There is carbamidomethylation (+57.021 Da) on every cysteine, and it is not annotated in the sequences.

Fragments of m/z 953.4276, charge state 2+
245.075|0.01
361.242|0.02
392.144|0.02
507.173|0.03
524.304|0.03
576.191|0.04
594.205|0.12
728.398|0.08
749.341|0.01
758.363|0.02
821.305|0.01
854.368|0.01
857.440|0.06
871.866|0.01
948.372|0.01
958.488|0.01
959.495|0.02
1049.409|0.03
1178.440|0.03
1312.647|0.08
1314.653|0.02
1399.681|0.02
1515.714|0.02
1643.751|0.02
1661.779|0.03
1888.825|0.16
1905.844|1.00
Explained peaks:
361.242: y2 +K(hib)K
524.304: y3 +Y
728.398: y5 +GF
857.440: y6 +E
958.488: y7 +T
1312.647: y10 +PEQ
1399.681: y11 +S
1661.779: y13 +FD
245.075: b2 +DE
392.144: b3 +F
507.173: b4 +D
594.205: b5 +S
948.372: b8 +PEQ
1049.409: b9 +T
1178.440: b10 +E
749.341: y12-NH3^2
1643.751: y13-H2O
576.191: b5-H2O
871.866: b14-NH3^2
1905.844: parent
Proposed sequence: DEFDSPEQTEGFYK(hib)K
Est. probability: 90%
Other candidates: nothing close
Modifications: hydroxyisobutyrylation on K14
Elemental formula: C85H120N18O32
Calculated monoisotopic mass: 1904.8316 Da
Share of listed intensity explained: 87%
Cleavages seen: 9 of 14
Protein match: Ribosomal L1 domain-containing protein 1 (Rsl1d1, Q8BVY0)
Protein positions: 101-115
Organism: Mus musculus
Precursor neutral mass: 1904.841 Da
Order taken from the database: D1-E2, P6-Q8, G11-F12, K14-K15

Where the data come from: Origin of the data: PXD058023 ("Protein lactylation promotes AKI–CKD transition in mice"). The specimen is from Mus musculus. Recorded for this sample: material: kidney. The sample was digested using trypsin. Tandem mass spectra were obtained on timsTOF Pro. Note that fragments of known charge are reported as if singly charged.